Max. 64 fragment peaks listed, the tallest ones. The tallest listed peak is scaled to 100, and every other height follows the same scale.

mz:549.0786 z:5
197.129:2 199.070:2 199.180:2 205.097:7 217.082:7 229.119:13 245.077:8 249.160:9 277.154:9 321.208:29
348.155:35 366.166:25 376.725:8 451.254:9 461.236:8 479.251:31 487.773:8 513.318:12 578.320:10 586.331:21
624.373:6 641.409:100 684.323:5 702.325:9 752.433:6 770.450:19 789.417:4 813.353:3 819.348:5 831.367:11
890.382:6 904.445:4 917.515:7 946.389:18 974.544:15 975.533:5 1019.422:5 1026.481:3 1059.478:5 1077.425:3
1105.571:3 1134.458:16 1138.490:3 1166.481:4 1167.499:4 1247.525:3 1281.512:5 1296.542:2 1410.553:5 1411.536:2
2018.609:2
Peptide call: TTYLVLDEADRMLDMGFEPQIRK (confidence 90%)
Chemical formula: C120H193N31O38S2 | Theoretical neutral mass: 2740.3564 Da | Error: +0.1 ppm | Intensity explained: 70% | Backbone bonds with an ion: 9 of 22 | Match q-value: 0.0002 | Species: Mus musculus | Measured neutral mass: 2740.357 Da
Labelled peaks: y5 = 641.409, b3-18 = 348.155, b4 = 479.251, y5(2+) = 321.208, b3 = 366.166, y6 = 770.450, y8 = 974.544, int(LD) = 229.119, b5 = 578.320, int(YL-28) = 249.160, int(YL) = 277.154, a4 = 451.254, y8(2+) = 487.773, y6-18(2+) = 376.725, b4-18 = 461.236, int(DE) = 245.077, int(DE-28) = 217.082, int(GF) = 205.097, y7 = 917.515, y5-17 = 624.373, y6-18 = 752.433, y17(3+) = 684.323, y9 = 1105.571

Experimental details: The sample was prepared from Mus musculus. Peptides were generated by digestion with trypsin. Recorded with HCD fragmentation (instrument: Q Exactive HF-X).